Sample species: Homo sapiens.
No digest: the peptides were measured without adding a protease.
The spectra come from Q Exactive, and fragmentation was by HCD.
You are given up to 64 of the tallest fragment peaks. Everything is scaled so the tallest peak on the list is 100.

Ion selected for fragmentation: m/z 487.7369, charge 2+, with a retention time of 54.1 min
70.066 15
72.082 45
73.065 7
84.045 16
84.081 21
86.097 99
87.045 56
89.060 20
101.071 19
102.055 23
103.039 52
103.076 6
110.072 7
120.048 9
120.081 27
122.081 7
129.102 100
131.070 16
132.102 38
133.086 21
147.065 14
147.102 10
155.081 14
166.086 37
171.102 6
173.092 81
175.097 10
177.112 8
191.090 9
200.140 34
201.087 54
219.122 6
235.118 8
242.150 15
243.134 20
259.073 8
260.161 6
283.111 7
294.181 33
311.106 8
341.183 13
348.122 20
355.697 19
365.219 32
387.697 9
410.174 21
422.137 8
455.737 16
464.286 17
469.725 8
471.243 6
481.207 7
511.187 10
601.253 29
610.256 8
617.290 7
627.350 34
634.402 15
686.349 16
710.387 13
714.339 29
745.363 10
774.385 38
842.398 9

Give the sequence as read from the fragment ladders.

The precursor, m/z 487.7369 with charge state 2+, has neutral mass 973.459 Da.

y ions, from the C-terminus, starting at water plus a proton (19.018):
y1 166.086: +147.068 = F
y2 294.181: +128.095 = K
y3 365.219: +71.038 = A
y4 464.286: +99.067 = V
y5 627.350: +163.064 = Y
y6 774.385: +147.035 = M(+15.99)
Whole peptide (MH+) minus the last y ion: 200.08 = possibly A + E, or C + P (order not shown)

b fragments, read from the N-terminus, starting with one proton (1.007):
b2 201.087: +200.080 = possibly A + E, or C + P (order not shown)
b3 348.122: +147.035 = M(+15.99)
b4 511.187: +163.065 = Y
b5 610.256: +99.069 = V
Delta mass, final b ion to full peptide (MH+ minus water): 346.20 = a gap of unknown composition

These singly charged ions give only part of the sequence: [200.080]M[Oxidation]YVAKF.

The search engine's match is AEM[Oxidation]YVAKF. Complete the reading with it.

- AE: calculated 200.080, observed 200.080
Its calculated mass is 973.458 Da, and the precursor gives 973.459.

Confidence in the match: firm
Ion assignments: imm V (72.08), imm E-H2O (84.05), imm K-NH3 (84.08), imm E (102.06), imm F (120.08), y1 (166.09), a2 (173.09), b2 (201.09), y2 (294.18), b3 (348.12), y6-CH4SO++ (355.70), y3 (365.22), y6++ (387.70), internal M[Oxidation]YV (410.17), precursor-CH4SO++ (455.74), y4 (464.29), b4 (511.19), b5 (610.26), b6-CH4SO (617.29), y5 (627.35), y6-CH4SO (710.39), y6 (774.39)